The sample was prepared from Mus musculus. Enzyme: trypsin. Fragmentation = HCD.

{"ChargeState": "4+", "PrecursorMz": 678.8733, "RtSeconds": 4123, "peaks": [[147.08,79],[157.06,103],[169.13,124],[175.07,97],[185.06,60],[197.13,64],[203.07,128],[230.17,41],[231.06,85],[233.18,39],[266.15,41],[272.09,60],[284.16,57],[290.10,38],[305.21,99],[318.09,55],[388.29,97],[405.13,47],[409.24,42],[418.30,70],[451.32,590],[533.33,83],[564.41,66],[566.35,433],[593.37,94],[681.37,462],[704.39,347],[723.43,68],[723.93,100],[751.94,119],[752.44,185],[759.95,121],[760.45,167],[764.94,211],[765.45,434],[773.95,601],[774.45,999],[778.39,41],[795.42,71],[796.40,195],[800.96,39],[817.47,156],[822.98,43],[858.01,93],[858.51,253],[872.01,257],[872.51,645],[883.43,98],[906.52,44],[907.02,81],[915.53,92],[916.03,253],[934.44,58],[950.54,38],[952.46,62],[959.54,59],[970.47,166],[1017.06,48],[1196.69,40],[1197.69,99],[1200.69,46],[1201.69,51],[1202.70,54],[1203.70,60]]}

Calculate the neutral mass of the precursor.
That works out to 2711.464 Da: (m/z − 1.00728) × 4.

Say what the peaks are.
m/z 774.45: b(11)++ iso1
m/z 773.95: b(11)++
m/z 451.32: y(1)
m/z 681.37: y(3)
m/z 566.35: y(2)
m/z 704.39: b(4)
m/z 872.01: b(13)++
m/z 764.94: b(11)-H2O++
m/z 796.40: y(4)
m/z 970.47: y(6)
m/z 817.47: b(5)
m/z 203.07: int(SD)
m/z 169.13: int(PV-CO)
m/z 157.06: int(SS-H2O)
m/z 723.93: b(10)++ iso1
m/z 305.21: cleaved tag
m/z 883.43: y(5)
m/z 175.07: int(SS)
m/z 593.37: b(8)++
m/z 915.53: b(14)++
m/z 231.06: int(DD)
m/z 533.33: b(2)
m/z 907.02: b(14)-NH3++
m/z 147.08: int(SS-CO)
m/z 418.30: b(1)
m/z 723.43: b(10)++
m/z 197.13: int(PV)
m/z 952.46: y(6)-H2O
m/z 185.06: int(SD-H2O)
m/z 272.09: int(SSD-H2O)
m/z 284.16: int(PVS)
m/z 318.09: int(SDD)
m/z 405.13: int(SSDD)
m/z 906.52: b(14)-H2O++
m/z 778.39: y(4)-H2O
m/z 266.15: int(PVS-H2O)
m/z 950.54: b(15)-NH3++
m/z 290.10: int(SSD)

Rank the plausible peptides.
[TMTpro]-IDGNLVIRPYTPVSSDDDK[TMTpro]
How sure: near certain

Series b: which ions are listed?
b1, b2, b4, b5, b8, b10, b11, b13 and b14.

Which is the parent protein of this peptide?
NADH-cytochrome b5 reductase 3 (Cyb5r3, Q9DCN2), residues 85 to 103.

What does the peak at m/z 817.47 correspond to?
The identity of the m/z 817.47 peak is b(5): the first 5 residues (IDGNL), charge 1+.